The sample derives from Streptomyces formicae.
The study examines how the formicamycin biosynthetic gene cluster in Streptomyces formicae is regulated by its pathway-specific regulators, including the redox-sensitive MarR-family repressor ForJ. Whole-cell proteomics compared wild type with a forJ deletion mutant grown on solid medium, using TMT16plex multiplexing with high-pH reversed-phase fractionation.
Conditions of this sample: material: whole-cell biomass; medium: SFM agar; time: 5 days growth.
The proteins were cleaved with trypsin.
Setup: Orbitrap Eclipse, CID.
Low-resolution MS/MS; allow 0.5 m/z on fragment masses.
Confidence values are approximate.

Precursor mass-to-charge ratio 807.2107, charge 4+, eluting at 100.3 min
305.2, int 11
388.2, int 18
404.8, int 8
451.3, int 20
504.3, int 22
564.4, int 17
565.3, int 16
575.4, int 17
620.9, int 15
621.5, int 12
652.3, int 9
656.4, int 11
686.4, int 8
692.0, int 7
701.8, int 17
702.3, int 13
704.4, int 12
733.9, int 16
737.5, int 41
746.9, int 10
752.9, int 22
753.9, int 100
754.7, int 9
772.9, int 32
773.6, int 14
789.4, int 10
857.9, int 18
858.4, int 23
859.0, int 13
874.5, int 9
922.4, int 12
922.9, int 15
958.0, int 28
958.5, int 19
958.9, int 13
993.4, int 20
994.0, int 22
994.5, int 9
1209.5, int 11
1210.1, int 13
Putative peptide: [TMTpro]-DGAEAPTEEVVAAGLEAAK[TMTpro]PFIK[TMTpro]
Match probability: 0.90
Modifications: a TMTpro tag on the N-terminus, a TMTpro tag on K19 and a TMTpro tag on K23; Chemical formula: C127[13C]21H240N28[15N]6O44; Calculated monoisotopic mass: 3224.8114 Da; Explained intensity: 38%; Bonds covered: 10 of 22; Protein match: Polyribonucleotide nucleotidyltransferase (pnp, A0A291QHG1); Protein positions: 215-237; Taxon: Streptomyces formicae; Order not shown by the fragments: D1-V11, G14-L15, P20-F21
Peak annotations:
305.2, int 11 = ?
388.2, int 18 = ?
404.8, int 8 = y4^2
451.3, int 20 = y1
504.3, int 22 = ?
564.4, int 17 = y2
565.3, int 16 = ?
575.4, int 17 = ?
620.9, int 15 = y5^2
621.5, int 12 = ?
652.3, int 9 = ?
656.4, int 11 = y6^2
686.4, int 8 = ?
692.0, int 7 = y7^2
701.8, int 17 = b11^2
702.3, int 13 = ?
704.4, int 12 = ?
733.9, int 16 = ?
737.5, int 41 = b12^2
746.9, int 10 = ?
752.9, int 22 = ?
753.9, int 100 = ?
754.7, int 9 = ?
772.9, int 32 = b13^2
773.6, int 14 = ?
789.4, int 10 = ?
857.9, int 18 = ?
858.4, int 23 = b15^2
859.0, int 13 = ?
874.5, int 9 = ?
922.4, int 12 = ?
922.9, int 15 = b16^2
958.0, int 28 = b17^2
958.5, int 19 = ?
958.9, int 13 = ?
993.4, int 20 = ?
994.0, int 22 = b18^2
994.5, int 9 = ?
1209.5, int 11 = ?
1210.1, int 13 = b19^2